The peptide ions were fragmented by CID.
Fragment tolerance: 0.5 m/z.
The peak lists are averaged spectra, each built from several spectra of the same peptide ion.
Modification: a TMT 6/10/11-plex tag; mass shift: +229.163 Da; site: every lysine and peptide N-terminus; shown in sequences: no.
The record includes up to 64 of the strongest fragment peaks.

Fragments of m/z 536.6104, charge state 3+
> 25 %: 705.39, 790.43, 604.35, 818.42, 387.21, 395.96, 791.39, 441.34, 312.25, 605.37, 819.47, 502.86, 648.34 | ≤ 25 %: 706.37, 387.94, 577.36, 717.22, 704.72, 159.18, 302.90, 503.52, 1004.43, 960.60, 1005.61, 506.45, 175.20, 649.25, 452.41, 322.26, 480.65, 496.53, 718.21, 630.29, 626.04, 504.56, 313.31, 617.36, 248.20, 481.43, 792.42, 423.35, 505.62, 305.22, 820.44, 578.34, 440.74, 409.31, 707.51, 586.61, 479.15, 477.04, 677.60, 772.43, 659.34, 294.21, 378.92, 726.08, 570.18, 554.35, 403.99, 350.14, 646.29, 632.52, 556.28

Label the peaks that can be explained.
[(175.20, "y1"), (312.25, "y2"), (441.34, "y3"), (604.35, "y4"), (302.90, "y4²⁺"), (790.43, "y5"), (395.96, "y5²⁺"), (452.41, "y6²⁺"), (960.60, "y7"), (506.45, "b2"), (577.36, "b3"), (648.34, "b4"), (705.39, "b5"), (818.42, "b6"), (502.86, "b7²⁺"), (717.22, "b10²⁺"), (423.35, "y3-H2O"), (159.18, "Imm-W"), (578.34, "b3 isotope"), (605.37, "y4 isotope"), (649.25, "b4 isotope"), (706.37, "b5 isotope"), (791.39, "y5 isotope"), (819.47, "b6 isotope")]

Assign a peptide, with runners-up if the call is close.
FEAAGIWYEHR
How sure: near certain
Other candidates: none in contention

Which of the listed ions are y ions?
y1, y2, y3, y4, y5, y6 and y7.

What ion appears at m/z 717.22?
m/z 717.22 is identified as b10²⁺, representing the first 10 residues (FEAAGIWYEH), charge 2+.

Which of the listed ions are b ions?
b2, b3, b4, b5, b6, b7 and b10.